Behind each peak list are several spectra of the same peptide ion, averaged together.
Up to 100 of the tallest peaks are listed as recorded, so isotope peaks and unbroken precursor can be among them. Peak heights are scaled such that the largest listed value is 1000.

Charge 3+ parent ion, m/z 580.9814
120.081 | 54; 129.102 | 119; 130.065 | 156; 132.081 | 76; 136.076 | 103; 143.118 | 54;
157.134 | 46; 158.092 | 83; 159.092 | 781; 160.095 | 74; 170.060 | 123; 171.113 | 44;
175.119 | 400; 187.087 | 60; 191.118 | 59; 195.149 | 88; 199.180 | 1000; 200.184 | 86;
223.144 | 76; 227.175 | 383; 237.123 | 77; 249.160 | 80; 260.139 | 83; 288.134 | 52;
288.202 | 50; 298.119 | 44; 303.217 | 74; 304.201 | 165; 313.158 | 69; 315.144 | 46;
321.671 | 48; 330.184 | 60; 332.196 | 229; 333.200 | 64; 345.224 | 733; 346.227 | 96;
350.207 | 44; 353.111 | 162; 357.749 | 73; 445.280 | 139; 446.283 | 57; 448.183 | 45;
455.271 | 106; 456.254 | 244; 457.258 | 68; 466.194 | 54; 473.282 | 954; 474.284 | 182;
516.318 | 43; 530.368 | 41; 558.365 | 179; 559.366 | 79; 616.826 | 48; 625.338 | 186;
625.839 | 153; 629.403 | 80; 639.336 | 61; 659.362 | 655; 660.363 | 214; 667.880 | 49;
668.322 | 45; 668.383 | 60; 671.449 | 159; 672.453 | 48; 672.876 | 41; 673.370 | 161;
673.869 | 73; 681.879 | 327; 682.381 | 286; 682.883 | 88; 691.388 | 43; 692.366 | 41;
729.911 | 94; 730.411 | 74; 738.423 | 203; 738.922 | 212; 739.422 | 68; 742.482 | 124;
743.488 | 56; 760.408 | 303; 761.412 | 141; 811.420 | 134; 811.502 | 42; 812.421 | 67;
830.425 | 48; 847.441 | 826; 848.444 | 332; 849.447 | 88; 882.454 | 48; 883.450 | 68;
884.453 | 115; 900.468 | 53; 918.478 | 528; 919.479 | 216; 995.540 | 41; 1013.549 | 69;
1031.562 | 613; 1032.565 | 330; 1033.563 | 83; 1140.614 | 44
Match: ILIK(+162.05)LAS(+79.97)TWQGIR (99%)
Modifications: a hexose on K4 and phosphorylation on S7 | Calculated mass: 1739.9223 Da | Share of listed intensity explained: 44% | Bond coverage: 7 of 12 | Source protein: Transaldolase B (talB, P0A870) | Taxon: Escherichia coli
Assigned peaks: GI-CO internal = 143.118, y(1)-NH3 = 158.092, immonium W = 159.092, immonium W 13C = 160.095, GI internal = 171.113, y(1) = 175.119, a(2) = 199.180, a(2) 13C = 200.184, b(2) = 227.175, TW-CO internal = 260.139, TW internal = 288.134, y(2) = 288.202, WQ internal = 315.144, y(5)-NH3++ = 321.671, y(5)++ = 330.184, y(3) = 345.224, y(3) 13C = 346.227, y(4)-H2O = 455.271, y(4)-NH3 = 456.254, y(4)-NH3 13C = 457.258, y(4) = 473.282, y(4) 13C = 474.284, y(5) = 659.362, y(5) 13C = 660.363, y(6) = 760.408, y(6) 13C = 761.412, y(8)-H3PO4 = 900.468, y(9)-H3PO4 = 1013.549

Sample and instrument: In terms of species, the sample is from Escherichia coli. Fragmented by HCD.